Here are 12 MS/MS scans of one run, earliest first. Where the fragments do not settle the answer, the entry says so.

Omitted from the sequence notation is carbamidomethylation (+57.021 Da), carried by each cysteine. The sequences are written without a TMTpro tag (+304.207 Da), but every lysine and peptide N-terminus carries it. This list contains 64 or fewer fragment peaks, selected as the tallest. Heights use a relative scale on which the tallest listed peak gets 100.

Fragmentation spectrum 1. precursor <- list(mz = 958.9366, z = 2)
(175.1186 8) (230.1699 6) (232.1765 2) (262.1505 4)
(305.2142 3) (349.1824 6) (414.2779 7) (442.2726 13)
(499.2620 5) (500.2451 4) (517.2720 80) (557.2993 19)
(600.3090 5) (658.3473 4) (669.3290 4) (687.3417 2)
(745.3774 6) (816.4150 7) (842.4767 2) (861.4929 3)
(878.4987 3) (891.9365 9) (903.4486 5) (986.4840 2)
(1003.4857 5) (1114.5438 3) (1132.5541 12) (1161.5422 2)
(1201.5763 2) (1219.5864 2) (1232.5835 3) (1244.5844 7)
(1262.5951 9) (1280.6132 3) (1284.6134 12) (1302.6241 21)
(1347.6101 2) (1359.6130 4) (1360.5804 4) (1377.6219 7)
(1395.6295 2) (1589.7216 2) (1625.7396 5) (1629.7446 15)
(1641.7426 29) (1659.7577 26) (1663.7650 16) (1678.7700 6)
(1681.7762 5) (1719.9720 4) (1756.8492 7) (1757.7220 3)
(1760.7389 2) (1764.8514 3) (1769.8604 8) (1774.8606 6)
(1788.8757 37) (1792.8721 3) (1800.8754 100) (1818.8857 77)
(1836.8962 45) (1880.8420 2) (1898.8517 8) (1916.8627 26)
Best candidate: HDTSASTQST(ph)PASSR (prob. 99%)
Bonds covered: 12 of 14
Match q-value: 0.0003
Taxon: Rattus norvegicus
Observed mass: 1915.859 Da
Fragment ions: 175.12 (y(1)), 262.15 (y(2)), 305.21 (whole tag), 349.18 (y(3)), 414.28 (a(1)), 442.27 (b(1)), 499.26 (y(5)-18), 500.25 (y(5)-17), 517.27 (y(5)), 557.30 (b(2)), 600.31 (y(6)-98), 658.35 (b(3)), 687.34 (y(7)-98), 745.38 (b(4)), 816.42 (b(5)), 903.45 (b(6)), 986.48 (b(7)-18), 1003.49 (y(10)-98), 1114.54 (b(8)-18), 1132.55 (b(8)), 1161.54 (y(12)-98), 1201.58 (b(9)-18), 1219.59 (b(9)), 1262.60 (y(13)-98), 1302.62 (b(10)-98), 1360.58 (y(13)), 1377.62 (y(14)-98), 1916.86 (prec)

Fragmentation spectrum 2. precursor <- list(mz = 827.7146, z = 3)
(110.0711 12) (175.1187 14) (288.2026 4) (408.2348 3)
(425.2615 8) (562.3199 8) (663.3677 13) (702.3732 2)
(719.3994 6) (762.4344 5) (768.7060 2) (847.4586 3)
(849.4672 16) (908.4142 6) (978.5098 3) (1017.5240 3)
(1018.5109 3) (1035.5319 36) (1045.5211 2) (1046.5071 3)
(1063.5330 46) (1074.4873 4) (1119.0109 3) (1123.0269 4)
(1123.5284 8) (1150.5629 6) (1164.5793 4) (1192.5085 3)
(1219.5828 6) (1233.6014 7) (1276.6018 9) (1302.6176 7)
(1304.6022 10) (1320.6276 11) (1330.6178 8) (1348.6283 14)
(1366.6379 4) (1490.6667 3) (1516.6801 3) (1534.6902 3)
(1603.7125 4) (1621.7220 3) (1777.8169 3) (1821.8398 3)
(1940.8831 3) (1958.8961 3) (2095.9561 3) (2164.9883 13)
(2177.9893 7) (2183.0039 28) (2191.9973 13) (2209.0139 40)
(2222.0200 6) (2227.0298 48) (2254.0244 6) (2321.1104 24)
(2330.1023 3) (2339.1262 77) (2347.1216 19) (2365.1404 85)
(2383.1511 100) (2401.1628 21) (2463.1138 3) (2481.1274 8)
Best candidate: REEQTDTS(ph)DGESVTHHIR (prob. 99%)
Bonds covered: 14 of 17
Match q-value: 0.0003
Taxon: Rattus norvegicus
Observed mass: 2480.122 Da
Fragment ions: 110.07 (Imm-H), 175.12 (y(1)), 288.20 (y(2)), 408.23 (y(3)-17), 425.26 (y(3)), 562.32 (y(4)), 663.37 (y(5)), 702.37 (b(3)-17), 719.40 (b(3)), 762.43 (y(6)), 847.46 (b(4)), 849.47 (y(7)), 978.51 (y(8)), 1017.52 (y(9)-18), 1018.51 (y(9)-17), 1035.53 (y(9)), 1045.52 (b(6)-18), 1046.51 (b(6)-17), 1063.53 (b(6)), 1150.56 (y(10)), 1164.58 (b(7)), 1219.58 (y(11)-98), 1233.60 (b(8)-98), 1320.63 (y(12)-98), 1348.63 (b(9)-98), 1534.69 (b(11)-98), 1621.72 (b(12)-98), 1821.84 (b(14)-98), 1958.90 (b(15)-98), 2095.96 (b(16)-98), 2481.13 (prec)

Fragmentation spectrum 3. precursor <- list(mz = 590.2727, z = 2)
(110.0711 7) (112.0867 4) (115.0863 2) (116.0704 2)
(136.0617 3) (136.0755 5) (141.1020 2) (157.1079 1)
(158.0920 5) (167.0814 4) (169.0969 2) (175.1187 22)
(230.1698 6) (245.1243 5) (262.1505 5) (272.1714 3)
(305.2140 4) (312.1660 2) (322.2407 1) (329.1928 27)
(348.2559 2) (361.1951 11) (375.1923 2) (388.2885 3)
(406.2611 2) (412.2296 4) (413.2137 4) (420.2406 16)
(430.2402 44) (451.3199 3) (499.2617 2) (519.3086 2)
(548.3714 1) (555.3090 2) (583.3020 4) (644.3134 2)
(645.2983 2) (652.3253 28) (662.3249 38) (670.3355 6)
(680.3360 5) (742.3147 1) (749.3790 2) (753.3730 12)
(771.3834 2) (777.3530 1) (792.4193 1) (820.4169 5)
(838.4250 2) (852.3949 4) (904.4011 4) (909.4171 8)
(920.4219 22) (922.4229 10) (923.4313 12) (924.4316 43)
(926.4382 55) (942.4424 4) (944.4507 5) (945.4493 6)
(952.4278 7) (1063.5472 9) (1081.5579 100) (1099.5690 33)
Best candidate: DYS(ph)PASR (prob. 98%)
Bonds covered: 5 of 6
Taxon: Rattus norvegicus
Observed mass: 1178.531 Da
Fragment ions: 112.09 (Imm-R-17), 136.08 (Imm-Y), 157.11 (y(1)-18), 158.09 (y(1)-17), 175.12 (y(1)), 245.12 (y(2)-17), 262.15 (y(2)), 305.21 (whole tag), 412.23 (y(4)-18), 413.21 (y(4)-17), 420.24 (b(1)), 430.24 (y(4)), 499.26 (y(5)-98), 555.31 (a(2)), 583.30 (b(2)), 652.33 (b(3)-98), 662.32 (y(6)-98), 749.38 (b(4)-98), 820.42 (b(5)-98)

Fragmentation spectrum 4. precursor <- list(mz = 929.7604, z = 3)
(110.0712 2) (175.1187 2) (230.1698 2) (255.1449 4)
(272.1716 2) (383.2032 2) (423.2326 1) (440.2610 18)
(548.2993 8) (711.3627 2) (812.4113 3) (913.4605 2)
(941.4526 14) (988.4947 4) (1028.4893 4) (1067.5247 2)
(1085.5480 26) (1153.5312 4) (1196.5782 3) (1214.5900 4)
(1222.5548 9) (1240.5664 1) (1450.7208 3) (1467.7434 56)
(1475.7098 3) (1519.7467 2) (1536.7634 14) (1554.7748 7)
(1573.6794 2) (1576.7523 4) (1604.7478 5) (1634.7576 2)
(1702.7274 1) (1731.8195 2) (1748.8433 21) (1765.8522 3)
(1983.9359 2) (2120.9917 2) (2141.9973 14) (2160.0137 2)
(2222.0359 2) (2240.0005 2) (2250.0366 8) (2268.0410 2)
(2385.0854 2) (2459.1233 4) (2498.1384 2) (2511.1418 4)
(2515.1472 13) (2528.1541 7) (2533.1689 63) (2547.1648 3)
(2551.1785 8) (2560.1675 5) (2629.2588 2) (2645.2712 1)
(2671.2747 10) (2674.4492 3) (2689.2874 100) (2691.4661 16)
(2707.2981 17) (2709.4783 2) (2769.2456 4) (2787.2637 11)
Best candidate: GADYTEPDS(ph)PREPPGGAHEPAPR (prob. 99%)
Bonds covered: 12 of 22
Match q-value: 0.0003
Taxon: Rattus norvegicus
Observed mass: 2786.259 Da
Fragment ions: 110.07 (Imm-H), 175.12 (y(1)), 255.14 (y(2)-17), 272.17 (y(2)), 383.20 (int. PRE), 423.23 (y(4)-17), 440.26 (y(4)), 548.30 (b(3)), 711.36 (b(4)), 812.41 (b(5)), 913.46 (a(6)), 941.45 (b(6)), 988.49 (y(10)), 1085.55 (y(11)), 1153.53 (b(8)), 1196.58 (y(12)-18), 1214.59 (y(12)), 1222.55 (b(9)-98), 1450.72 (y(14)-17), 1467.74 (y(14)), 1475.71 (b(11)-98), 1536.76 (y(15)-98), 1573.68 (b(11)), 1604.75 (b(12)-98), 1702.73 (b(12)), 1748.84 (y(17)-98), 1983.94 (b(17)-98), 2120.99 (b(18)-98), 2142.00 (y(20)-98), 2250.04 (b(19)-98), 2787.26 (prec)

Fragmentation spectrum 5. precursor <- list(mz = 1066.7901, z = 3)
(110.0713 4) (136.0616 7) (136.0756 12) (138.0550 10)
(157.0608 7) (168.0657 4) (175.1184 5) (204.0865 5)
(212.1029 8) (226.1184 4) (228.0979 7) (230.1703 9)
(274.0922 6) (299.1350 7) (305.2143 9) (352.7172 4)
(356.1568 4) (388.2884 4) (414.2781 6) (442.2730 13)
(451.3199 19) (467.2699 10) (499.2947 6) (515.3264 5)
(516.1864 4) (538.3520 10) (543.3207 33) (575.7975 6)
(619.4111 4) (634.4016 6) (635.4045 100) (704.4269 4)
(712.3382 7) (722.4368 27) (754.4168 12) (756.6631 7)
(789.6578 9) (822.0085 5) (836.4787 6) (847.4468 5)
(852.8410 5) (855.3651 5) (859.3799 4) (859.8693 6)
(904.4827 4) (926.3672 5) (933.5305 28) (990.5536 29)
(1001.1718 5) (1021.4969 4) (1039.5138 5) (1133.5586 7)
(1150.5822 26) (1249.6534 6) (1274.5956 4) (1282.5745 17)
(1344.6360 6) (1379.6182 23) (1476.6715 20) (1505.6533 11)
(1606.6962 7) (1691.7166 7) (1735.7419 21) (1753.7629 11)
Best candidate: HTPNTS(ph)DNEGS(ph)DTEVCGPNSPSK (prob. 50%); alternatively HTPNT(ph)SDNEGS(ph)DTEVCGPNSPSK (prob. 15%); alternatively HTPNTS(ph)DNEGSDT(ph)EVCGPNSPSK (prob. 15%); alternatively HTPNTSDNEGS(ph)DT(ph)EVCGPNSPSK (prob. 10%)
Taxon: Rattus norvegicus
Observed mass: 3197.348 Da
Fragment ions (top candidate): 110.07 (Imm-H), 212.10 (int. PN), 299.14 (int. PNS), 305.21 (whole tag), 352.72 (y(4)-18^2), 356.16 (int. GPNS), 414.28 (a(1)), 442.27 (b(1)), 451.32 (y(1)), 467.27 (y(6)^2), 515.33 (a(2)), 538.35 (y(2)), 543.32 (b(2)), 575.80 (y(8)^2), 635.40 (y(3)), 704.43 (y(4)-18), 722.44 (y(4)), 754.42 (b(4)), 836.48 (y(5)), 926.37 (b(14)-98^2), 933.53 (y(6)), 990.55 (y(7)), 1039.51 (b(7)-98), 1133.56 (y(8)-17), 1150.58 (y(8)), 1249.65 (y(9))

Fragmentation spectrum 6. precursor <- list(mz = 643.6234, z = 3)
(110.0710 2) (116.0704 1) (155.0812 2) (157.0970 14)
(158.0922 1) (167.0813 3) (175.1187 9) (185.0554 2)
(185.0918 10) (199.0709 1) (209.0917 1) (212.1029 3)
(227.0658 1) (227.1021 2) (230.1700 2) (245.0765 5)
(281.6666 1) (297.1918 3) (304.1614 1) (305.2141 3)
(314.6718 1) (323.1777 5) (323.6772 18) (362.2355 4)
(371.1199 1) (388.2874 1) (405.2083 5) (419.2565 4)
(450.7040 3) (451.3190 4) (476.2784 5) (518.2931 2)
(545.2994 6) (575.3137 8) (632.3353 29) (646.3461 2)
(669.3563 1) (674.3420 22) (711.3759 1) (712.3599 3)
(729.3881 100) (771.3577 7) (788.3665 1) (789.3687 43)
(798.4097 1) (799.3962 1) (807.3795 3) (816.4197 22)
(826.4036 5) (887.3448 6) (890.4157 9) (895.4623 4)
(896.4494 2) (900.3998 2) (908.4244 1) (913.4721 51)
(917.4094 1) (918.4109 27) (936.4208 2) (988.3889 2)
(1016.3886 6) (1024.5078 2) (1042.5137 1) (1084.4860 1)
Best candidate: GGGS(ph)EDEPSPGGLTER (prob. 99%)
Bonds covered: 13 of 15
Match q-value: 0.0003
Taxon: Rattus norvegicus
Observed mass: 1927.848 Da
Fragment ions: 155.08 (int. PG), 157.10 (int. PS-28), 158.09 (y(1)-17), 167.08 (int. PS-18), 175.12 (y(1)), 185.09 (int. PS), 209.09 (int. EP-18), 212.10 (int. PGG), 227.07 (int. ED-18), 227.10 (int. EP), 245.08 (int. ED), 304.16 (y(2)), 305.21 (whole tag), 362.24 (b(1)), 405.21 (y(3)), 419.26 (b(2)), 476.28 (b(3)), 518.29 (y(4)), 545.30 (b(4)-98), 575.31 (y(5)), 632.34 (y(6)), 674.34 (b(5)-98), 711.38 (y(7)-18), 712.36 (y(7)-17), 729.39 (y(7)), 789.37 (b(6)-98), 798.41 (y(8)-18), 799.40 (y(8)-17), 816.42 (y(8)), 887.34 (b(6)), 895.46 (y(9)-18), 896.45 (y(9)-17), 913.47 (y(9)), 918.41 (b(7)-98), 988.39 (a(7)), 1016.39 (b(7)), 1024.51 (y(10)-18), 1042.51 (y(10))

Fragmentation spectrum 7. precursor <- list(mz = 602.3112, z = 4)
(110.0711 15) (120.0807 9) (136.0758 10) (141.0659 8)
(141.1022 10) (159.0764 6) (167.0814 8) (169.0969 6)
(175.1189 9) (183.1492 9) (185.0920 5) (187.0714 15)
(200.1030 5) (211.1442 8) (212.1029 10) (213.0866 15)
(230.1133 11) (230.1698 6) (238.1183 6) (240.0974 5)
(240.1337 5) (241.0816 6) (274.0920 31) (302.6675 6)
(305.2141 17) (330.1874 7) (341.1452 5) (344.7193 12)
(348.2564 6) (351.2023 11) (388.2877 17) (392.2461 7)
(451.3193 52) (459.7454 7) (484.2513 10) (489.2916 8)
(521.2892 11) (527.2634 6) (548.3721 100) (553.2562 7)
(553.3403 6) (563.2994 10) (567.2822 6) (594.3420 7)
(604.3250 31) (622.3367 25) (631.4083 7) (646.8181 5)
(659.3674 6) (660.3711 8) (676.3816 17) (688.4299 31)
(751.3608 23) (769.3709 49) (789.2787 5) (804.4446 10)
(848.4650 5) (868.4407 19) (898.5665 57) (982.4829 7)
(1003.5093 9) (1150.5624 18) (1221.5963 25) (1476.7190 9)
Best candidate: SETM(ox)VNAQQTPLGT(ph)PK (prob. 99%)
Bonds covered: 8 of 15
Taxon: Rattus norvegicus
Observed mass: 2405.216 Da
Fragment ions: 183.15 (int. PL-28), 200.10 (int. AQ), 211.14 (int. PL), 212.10 (int. QT-18), 230.11 (int. QT), 305.21 (whole tag), 344.72 (y(4)-98^2), 392.25 (b(1)), 451.32 (y(1)), 521.29 (b(2)), 548.37 (y(2)), 594.34 (a(3)), 604.33 (b(3)-18), 622.34 (b(3)), 631.41 (y(3)-98), 688.43 (y(4)-98), 751.36 (b(4)-18), 769.37 (b(4)), 804.44 (b(5)-64), 868.44 (b(5)), 898.57 (y(6)-98), 982.48 (b(6))

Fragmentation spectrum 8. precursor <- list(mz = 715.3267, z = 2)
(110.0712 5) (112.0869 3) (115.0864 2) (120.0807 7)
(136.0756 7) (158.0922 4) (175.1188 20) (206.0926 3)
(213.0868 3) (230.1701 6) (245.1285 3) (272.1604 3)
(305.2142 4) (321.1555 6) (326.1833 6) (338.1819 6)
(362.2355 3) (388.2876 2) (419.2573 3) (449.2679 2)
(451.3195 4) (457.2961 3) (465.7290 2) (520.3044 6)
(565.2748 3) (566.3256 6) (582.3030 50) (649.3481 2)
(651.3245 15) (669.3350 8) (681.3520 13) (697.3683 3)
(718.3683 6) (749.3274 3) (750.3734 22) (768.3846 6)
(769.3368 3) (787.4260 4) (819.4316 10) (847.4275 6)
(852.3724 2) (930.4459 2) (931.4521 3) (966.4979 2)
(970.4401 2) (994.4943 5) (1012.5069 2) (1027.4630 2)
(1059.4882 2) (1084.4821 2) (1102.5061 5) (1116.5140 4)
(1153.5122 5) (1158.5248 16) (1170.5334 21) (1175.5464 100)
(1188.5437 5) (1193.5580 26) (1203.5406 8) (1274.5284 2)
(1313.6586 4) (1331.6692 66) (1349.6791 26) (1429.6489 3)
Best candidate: GGFDS(ph)PFYR (prob. 99%)
Bonds covered: 7 of 8
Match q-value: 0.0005
Taxon: Rattus norvegicus
Observed mass: 1428.639 Da
Fragment ions: 112.09 (Imm-R-17), 120.08 (Imm-F), 136.08 (Imm-Y), 158.09 (y(1)-17), 175.12 (y(1)), 305.21 (whole tag), 321.16 (y(2)-17), 338.18 (y(2)), 362.24 (b(1)), 419.26 (b(2)), 565.27 (y(4)-17), 566.33 (b(3)), 582.30 (y(4)), 651.32 (y(5)-98), 681.35 (b(4)), 750.37 (b(5)-98), 847.43 (b(6)-98), 970.44 (y(8)-98), 994.49 (b(7)-98), 1429.65 (prec)

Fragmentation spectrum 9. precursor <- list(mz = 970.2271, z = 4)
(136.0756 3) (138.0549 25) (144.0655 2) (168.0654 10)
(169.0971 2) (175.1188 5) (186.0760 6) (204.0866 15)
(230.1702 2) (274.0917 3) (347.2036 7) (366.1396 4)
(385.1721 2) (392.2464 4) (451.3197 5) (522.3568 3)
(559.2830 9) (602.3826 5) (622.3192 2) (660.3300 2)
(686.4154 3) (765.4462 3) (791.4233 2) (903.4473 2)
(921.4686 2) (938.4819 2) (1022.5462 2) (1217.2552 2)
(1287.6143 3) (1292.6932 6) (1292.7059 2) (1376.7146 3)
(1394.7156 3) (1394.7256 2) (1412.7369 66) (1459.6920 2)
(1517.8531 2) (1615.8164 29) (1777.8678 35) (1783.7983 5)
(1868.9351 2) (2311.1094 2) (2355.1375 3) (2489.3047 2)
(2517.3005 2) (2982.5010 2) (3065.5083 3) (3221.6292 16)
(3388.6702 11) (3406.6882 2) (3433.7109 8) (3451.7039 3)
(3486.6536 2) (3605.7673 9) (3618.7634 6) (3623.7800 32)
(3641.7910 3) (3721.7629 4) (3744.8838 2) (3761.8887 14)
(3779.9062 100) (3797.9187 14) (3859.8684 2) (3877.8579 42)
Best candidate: SPLYQECLLAEAEGRPLREPGSSHLGS(ph)PDTAR (prob. 80%)
Observed mass: 3876.879 Da
Fragment ions: 136.08 (Imm-Y), 175.12 (y(1)), 347.20 (y(3)), 392.25 (b(1)), 559.28 (y(5)), 602.38 (b(3)), 765.45 (b(4)), 1022.55 (b(6)), 2489.30 (a(19)), 2517.30 (b(19)), 2982.50 (b(24)), 3221.63 (b(27)-98), 3388.67 (y(31)-98), 3433.71 (b(29)-98), 3486.65 (y(31)), 3605.77 (b(31)-98)

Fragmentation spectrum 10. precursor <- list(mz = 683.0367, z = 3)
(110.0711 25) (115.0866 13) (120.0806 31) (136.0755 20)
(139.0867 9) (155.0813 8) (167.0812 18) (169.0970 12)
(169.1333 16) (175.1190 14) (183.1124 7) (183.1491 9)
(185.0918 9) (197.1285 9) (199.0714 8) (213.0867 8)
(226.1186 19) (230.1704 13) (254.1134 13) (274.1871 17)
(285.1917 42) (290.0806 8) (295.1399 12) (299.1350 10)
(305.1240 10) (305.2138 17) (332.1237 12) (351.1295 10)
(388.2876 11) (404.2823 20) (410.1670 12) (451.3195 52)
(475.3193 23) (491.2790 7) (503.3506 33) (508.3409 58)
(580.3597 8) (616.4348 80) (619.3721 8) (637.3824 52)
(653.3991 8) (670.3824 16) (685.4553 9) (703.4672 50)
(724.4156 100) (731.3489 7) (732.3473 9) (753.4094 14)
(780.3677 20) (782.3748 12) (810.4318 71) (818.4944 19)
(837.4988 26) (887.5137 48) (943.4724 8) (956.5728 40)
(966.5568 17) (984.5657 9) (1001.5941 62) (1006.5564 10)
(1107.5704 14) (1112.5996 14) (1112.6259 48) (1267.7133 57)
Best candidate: VVLSDS(ph)PQLSEGK (prob. 99%)
Bonds covered: 10 of 12
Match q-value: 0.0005
Observed mass: 2046.088 Da
Fragment ions: 226.12 (int. PQ), 305.21 (whole tag), 404.28 (b(1)), 451.32 (y(1)), 503.35 (b(2)), 508.34 (y(2)), 616.43 (b(3)), 619.37 (y(3)-18), 637.38 (y(3)), 685.46 (b(4)-18), 703.47 (b(4)), 724.42 (y(4)), 818.49 (b(5)), 837.50 (y(5)), 887.51 (b(6)-98), 984.57 (b(7)-98), 1112.63 (b(8)-98)

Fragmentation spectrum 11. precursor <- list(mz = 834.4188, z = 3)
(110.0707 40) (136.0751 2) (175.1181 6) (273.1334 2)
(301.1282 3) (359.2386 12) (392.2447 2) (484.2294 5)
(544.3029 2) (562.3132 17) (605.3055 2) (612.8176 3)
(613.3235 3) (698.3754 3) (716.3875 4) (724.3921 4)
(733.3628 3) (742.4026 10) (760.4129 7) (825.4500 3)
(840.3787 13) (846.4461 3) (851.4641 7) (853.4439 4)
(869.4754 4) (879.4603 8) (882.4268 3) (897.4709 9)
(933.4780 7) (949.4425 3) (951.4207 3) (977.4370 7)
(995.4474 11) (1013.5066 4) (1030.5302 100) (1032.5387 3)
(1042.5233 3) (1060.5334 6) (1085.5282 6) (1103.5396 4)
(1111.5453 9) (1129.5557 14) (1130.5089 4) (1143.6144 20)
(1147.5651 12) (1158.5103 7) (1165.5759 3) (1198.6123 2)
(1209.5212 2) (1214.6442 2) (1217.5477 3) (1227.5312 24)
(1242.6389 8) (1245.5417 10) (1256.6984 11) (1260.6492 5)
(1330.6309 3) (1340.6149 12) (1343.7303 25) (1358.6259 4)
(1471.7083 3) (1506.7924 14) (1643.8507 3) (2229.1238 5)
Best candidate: STS(ph)PTHYSLLPSLQMDALR (prob. 85%); alternatively ST(ph)SPTHYSLLPSLQMDALR (prob. 10%)
Bonds covered: 13 of 18
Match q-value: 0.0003
Taxon: Rattus norvegicus
Observed mass: 2500.235 Da
Fragment ions (top candidate): 110.07 (Imm-H), 136.08 (Imm-Y), 175.12 (y(1)), 273.13 (int. HY-28), 301.13 (int. HY), 359.24 (y(3)), 392.24 (b(1)), 562.31 (b(3)-98), 605.31 (y(5)), 733.36 (y(6)), 760.41 (b(5)-98), 840.38 (b(5)-18), 846.45 (y(7)), 897.47 (b(6)-98), 933.48 (y(8)), 977.44 (b(6)-18), 995.45 (b(6)), 1013.51 (y(9)-17), 1030.53 (y(9)), 1060.53 (b(7)-98), 1130.51 (a(7)), 1143.61 (y(10)), 1147.57 (b(8)-98), 1158.51 (b(7)), 1217.55 (a(8)), 1227.53 (b(8)-18), 1245.54 (b(8)), 1256.70 (y(11)), 1260.65 (b(9)-98), 1330.63 (a(9)), 1340.61 (b(9)-18), 1343.73 (y(12)), 1358.63 (b(9)), 1471.71 (b(10)), 1506.79 (y(13)), 1643.85 (y(14))

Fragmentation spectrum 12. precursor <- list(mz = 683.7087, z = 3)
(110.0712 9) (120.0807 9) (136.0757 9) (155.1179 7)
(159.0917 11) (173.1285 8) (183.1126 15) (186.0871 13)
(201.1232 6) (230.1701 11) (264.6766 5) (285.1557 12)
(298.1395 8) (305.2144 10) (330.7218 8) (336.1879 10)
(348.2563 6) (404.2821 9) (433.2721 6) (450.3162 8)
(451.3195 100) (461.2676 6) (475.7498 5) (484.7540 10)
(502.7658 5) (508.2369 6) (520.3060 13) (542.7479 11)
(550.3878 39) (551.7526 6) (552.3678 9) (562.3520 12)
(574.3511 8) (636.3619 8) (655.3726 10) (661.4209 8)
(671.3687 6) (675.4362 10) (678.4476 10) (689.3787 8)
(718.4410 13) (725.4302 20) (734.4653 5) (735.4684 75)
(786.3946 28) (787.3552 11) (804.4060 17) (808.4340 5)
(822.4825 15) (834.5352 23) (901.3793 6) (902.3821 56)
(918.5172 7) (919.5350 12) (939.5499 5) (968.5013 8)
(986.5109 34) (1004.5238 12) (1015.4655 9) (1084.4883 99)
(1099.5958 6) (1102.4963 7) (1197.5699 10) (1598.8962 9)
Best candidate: SS(ph)LDDLSIVGQVK (prob. 55%); alternatively S(ph)SLDDLSIVGQVK (prob. 40%)
Taxon: Rattus norvegicus
Observed mass: 2048.104 Da
Fragment ions (top candidate): 173.13 (int. LS-28), 183.11 (int. LS-18), 186.09 (int. GQ), 201.12 (int. LS), 285.16 (int. VGQ), 305.21 (whole tag), 451.32 (y(1)), 461.27 (b(2)-98), 550.39 (y(2)), 574.35 (b(3)-98), 661.42 (y(3)-17), 678.45 (y(3)), 689.38 (b(4)-98), 718.44 (y(4)-17), 735.47 (y(4)), 787.36 (b(4)), 804.41 (b(5)-98), 834.54 (y(5)), 902.38 (b(5)), 1004.52 (b(7)-98), 1015.47 (b(6)), 1084.49 (b(7)-18), 1102.50 (b(7)), 1197.57 (b(8)-18)

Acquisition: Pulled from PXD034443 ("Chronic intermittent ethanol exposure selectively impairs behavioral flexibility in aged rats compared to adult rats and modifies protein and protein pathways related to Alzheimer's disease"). The sample analysed here came from Rattus norvegicus. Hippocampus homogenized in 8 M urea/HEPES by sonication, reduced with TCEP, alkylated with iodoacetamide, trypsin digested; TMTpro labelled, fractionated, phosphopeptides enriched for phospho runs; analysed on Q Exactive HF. Experimental condition: material: hippocampus; time: young adult (8 weeks old at start); extract: phosphopeptide enrichment; tmt mix: ethanol gavage and water gavage rats; fraction: 3. The peptides come from proteins digested with trypsin. MS/MS acquired on Q Exactive HF.